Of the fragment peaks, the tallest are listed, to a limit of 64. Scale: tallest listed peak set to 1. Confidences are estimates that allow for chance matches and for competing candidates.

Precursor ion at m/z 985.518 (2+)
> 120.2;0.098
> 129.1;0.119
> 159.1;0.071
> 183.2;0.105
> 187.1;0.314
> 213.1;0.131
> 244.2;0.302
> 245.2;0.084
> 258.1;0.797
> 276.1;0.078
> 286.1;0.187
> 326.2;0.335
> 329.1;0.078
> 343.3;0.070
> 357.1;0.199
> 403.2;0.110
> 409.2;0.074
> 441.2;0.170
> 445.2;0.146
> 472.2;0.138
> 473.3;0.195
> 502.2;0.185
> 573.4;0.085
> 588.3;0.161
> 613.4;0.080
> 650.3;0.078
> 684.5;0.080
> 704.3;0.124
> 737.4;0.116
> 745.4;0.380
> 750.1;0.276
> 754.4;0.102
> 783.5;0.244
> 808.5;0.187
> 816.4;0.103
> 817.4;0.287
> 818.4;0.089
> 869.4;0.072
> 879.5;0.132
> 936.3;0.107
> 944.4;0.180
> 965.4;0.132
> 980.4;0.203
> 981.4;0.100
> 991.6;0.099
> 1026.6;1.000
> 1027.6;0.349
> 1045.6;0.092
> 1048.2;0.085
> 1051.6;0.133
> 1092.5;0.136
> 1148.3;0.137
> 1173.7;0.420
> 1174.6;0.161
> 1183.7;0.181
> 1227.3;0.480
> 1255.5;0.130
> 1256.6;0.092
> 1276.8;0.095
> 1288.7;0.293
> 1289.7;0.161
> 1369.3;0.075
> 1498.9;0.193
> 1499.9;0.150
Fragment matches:
y2 +PK 244.2
y3 +V 343.3
y7 745.4
y8 +A 816.4
y10 +PL 1026.6
y11 +F 1173.7
y12 +D 1288.7
y14 +PI 1498.9
y14++ 750.1
b2 +DA 187.1
b3 +A 258.1
b4 +V 357.1
b5 +D 472.2
b9 944.4
y1-H2O 129.1
y3-NH3 326.2
a2 159.1
a4 329.1
imm(F) 120.2
y10 iso1 1027.6
y11 iso1 1174.6
y12 iso1 1289.7
y14 iso1 1499.9
Top candidate: DAAVDPIDFPLAPAYAVPK
Assignment confidence: near certain
Other candidates: nothing close
PTMs: none | Monoisotopic mass: 1969.0197 Da | Share of listed intensity explained: 53% | Bonds covered: 11 of 18 | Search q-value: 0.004 | Protein: Acetyl-CoA acetyltransferase, mitochondrial (Acat1, Q8QZT1) | Location: 314-332 | Species: Mus musculus | Neutral mass: 1969.021 Da | Order not fixed by the main ion series: D1-A2, P6-I7, P10-L11, P13-A16, P18-K19

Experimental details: organism=Mus musculus. Sample details: strain: C57BL/6; material: jejunum enterocytes. Proteolysis: trypsin. Fragmentation type: HCD. Fragment m/z values are accurate only to about 0.5.